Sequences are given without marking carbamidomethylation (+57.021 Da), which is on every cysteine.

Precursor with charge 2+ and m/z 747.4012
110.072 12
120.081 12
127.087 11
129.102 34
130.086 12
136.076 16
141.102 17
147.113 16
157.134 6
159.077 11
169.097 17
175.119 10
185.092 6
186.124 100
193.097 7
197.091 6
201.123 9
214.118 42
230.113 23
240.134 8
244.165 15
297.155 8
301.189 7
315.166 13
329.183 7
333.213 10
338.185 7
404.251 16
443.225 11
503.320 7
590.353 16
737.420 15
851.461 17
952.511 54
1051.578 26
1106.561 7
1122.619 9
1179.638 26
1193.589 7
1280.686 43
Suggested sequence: NVTGAVTNFSVASVK
Match confidence: almost certain, 99%
Modified residues: none | Formula: C65H108N18O22 | Matched intensity: 78% | Backbone bonds with an ion: 12 of 14 | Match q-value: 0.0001 | Protein's organism: Aedes aegypti | Observed mass: 1492.788 Da | Stretches of unproven order: N1-V2, S13-V14
Marked peaks:
110.072 12 n/a
120.081 12 imm(F)
127.087 11 n/a
129.102 34 y1-18
130.086 12 y1-17
136.076 16 n/a
141.102 17 n/a
147.113 16 y1
157.134 6 n/a
159.077 11 internal TG
169.097 17 n/a
175.119 10 n/a
185.092 6 n/a
186.124 100 a2
193.097 7 n/a
197.091 6 b2-17
201.123 9 internal VT
214.118 42 b2
230.113 23 internal TGA
240.134 8 n/a
244.165 15 n/a
297.155 8 b3-18
301.189 7 n/a
315.166 13 b3
329.183 7 internal VTGA
333.213 10 y3
338.185 7 n/a
404.251 16 y4
443.225 11 b5
503.320 7 y5
590.353 16 y6
737.420 15 y7
851.461 17 y8
952.511 54 y9
1051.578 26 y10
1106.561 7 n/a
1122.619 9 y11
1179.638 26 y12
1193.589 7 n/a
1280.686 43 y13

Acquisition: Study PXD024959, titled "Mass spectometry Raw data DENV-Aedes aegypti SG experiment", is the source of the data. The study's record names Aedes aegypti and Dengue virus. Digestion enzyme: trypsin.